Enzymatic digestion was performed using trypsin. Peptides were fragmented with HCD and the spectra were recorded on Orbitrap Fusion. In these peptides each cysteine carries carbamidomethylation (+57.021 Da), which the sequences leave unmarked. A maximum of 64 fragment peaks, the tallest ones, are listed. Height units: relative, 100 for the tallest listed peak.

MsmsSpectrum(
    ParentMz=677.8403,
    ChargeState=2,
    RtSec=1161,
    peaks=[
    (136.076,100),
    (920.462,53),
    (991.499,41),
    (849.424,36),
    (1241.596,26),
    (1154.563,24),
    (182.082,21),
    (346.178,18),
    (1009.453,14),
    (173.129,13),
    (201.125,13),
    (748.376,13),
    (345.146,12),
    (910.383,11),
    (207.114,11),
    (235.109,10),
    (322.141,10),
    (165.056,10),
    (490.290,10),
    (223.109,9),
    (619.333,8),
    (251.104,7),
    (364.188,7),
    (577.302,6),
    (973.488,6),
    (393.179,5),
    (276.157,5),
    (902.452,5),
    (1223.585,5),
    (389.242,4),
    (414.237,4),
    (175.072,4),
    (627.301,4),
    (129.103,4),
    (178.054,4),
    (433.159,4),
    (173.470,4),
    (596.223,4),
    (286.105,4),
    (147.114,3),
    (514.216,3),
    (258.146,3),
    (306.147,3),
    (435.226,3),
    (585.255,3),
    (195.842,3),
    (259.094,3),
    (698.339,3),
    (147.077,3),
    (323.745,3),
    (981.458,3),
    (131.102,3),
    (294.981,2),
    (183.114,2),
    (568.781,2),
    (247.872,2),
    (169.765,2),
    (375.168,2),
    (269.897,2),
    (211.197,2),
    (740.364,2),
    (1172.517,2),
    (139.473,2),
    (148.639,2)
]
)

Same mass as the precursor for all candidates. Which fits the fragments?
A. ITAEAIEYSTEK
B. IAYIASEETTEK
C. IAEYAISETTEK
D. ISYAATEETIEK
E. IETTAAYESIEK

Best fit: D
Tally of matched b and y ions: 4 for A, 5 for B, 4 for C, 14 for D and 4 for E.

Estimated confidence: high, 99%
Assignments: 147.114 y1+, 276.157 y2+, 389.242 y3+, 490.290 y4+, 619.333 y5+, 748.376 y6+, 849.424 y7+, 920.462 y8+, 991.499 y9+, 1154.563 y10+, 1241.596 y11+, 201.125 b2+, 364.188 b3+, 435.226 b4+, 129.103 y1-H2O+, 258.146 y2-H2O+, 902.452 y8-H2O+, 973.488 y9-H2O+, 568.781 y10-H2O++, 1223.585 y11-H2O+, 183.114 b2-H2O+, 346.178 b3-H2O+, 173.129 a2+, 207.114 internal YA-CO, 223.109 internal SY-CO, 235.109 internal YA, 251.104 internal SY, 259.094 internal EE, 306.147 internal YAA, 322.141 internal SYA, 393.179 internal SYAA, 136.076 imm. Y